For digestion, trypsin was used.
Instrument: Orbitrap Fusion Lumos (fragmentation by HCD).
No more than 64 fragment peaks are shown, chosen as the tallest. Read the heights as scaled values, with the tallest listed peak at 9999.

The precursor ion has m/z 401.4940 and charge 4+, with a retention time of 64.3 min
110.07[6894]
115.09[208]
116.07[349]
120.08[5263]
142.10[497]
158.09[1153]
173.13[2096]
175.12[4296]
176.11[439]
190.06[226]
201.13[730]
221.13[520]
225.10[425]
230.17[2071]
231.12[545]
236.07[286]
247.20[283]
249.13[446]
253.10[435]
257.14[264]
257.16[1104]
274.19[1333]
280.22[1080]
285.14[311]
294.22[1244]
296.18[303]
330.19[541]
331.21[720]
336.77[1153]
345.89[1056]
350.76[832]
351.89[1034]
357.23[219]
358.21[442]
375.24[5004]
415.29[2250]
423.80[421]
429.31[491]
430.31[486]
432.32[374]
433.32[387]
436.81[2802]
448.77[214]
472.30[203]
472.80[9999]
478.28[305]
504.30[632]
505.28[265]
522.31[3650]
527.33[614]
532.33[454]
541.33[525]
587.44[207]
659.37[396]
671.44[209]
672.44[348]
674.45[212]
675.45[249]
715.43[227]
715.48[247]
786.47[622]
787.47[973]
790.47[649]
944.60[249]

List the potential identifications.
[TMT6plex]-K[TMT6plex]IEDHFTVR [0.99]

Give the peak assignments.
y1 (175.12), y2 (274.19), y3 (375.24), y4 (522.31), y5 (659.37), y5^2+ (330.19), b1 (587.44), b1^2+ (294.22), b2^2+ (350.76), b3^2+ (415.29), b4 (944.60), b4^2+ (472.80), b5^2+ (541.33), y1-17 (158.09), y2-17 (257.16), y3-18 (357.23), y3-17 (358.21), y4-18 (504.30), y4-17 (505.28), b5-18^2+ (532.33), int(TV-28) (173.13), int(TV) (201.13), int(FT-28) (221.13), int(DH-28) (225.10), int(FT-18) (231.12), int(FT) (249.13), int(DH) (253.10), int(HF-28) (257.14), int(HF) (285.14), Imm-H (110.07), Imm-F (120.08), tag ion (230.17)

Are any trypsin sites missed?
Yes; the enzyme missed 1, after K1.

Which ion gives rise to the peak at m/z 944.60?
m/z 944.60 represents b4, namely the first 4 residues (KIED), charge 1+.

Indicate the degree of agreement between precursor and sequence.
The calculated value is m/z 401.4897, and the resulting error is +10.8 ppm.